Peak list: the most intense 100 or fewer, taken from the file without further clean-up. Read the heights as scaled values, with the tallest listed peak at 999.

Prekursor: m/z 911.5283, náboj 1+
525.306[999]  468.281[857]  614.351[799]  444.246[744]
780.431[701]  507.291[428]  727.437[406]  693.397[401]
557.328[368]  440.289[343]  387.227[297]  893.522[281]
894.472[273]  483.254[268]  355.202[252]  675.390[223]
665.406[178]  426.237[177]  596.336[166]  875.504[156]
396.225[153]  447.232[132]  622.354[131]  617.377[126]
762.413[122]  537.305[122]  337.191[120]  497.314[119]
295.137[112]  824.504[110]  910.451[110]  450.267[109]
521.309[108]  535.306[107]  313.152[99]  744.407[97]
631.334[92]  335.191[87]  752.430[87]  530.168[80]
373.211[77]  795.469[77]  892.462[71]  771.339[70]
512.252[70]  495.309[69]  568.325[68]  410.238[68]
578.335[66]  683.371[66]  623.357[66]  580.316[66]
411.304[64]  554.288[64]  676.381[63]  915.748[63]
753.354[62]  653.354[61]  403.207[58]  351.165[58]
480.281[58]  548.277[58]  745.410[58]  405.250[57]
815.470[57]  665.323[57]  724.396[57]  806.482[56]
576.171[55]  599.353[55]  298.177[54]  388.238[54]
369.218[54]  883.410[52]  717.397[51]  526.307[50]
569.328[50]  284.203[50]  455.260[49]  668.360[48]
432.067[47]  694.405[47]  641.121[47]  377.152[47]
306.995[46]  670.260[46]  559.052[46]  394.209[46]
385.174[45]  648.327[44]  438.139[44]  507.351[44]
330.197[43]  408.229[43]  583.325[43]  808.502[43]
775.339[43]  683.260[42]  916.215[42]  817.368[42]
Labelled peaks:
387.227: y4
444.246: y5 +G
557.328: y6 +L
614.351: y7 +G
727.437: y8 +L
824.504: y9 +P
298.177: b3 +SPL
355.202: b4 +G
468.281: b5 +L
525.306: b6 +G
622.354: b7 +P
693.397: b8 +A
780.431: b9 +S
369.218: y4-H2O
426.237: y5-H2O
596.336: y7-H2O
806.482: y9-H2O
450.267: b5-H2O
507.291: b6-H2O
675.390: b8-H2O
762.413: b9-H2O
440.289: a5
497.314: a6
665.406: a8
752.430: a9
893.522: parent-H2O
894.472: parent-NH3
284.203: int. LGL
313.152: int. GPAS
526.307: b6 M+1
623.357: b7 M+1
694.405: b8 M+1
Top candidate: SPLGLGPASL, high, 99%
Molecular formula: C41H70N10O13; Calculated monoisotopic mass: 910.5124 Da; Error: +9.5 ppm; Bond coverage: 9 of 9; Protein: AP-4 complex subunit mu-1 (AP4M1, O00189); Position in protein: 398-407; Organism: Homo sapiens; Observed mass: 910.521 Da

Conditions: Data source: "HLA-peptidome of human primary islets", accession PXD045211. The material is from Homo sapiens. The sample: material: pancreatic islets; clinical group: non-diabetic donor; treatment: none (untreated); extract: HLA class I-bound peptides (W6/32 immunoprecipitation). Undigested sample; no protease applied. Instrument | timsTOF SCP.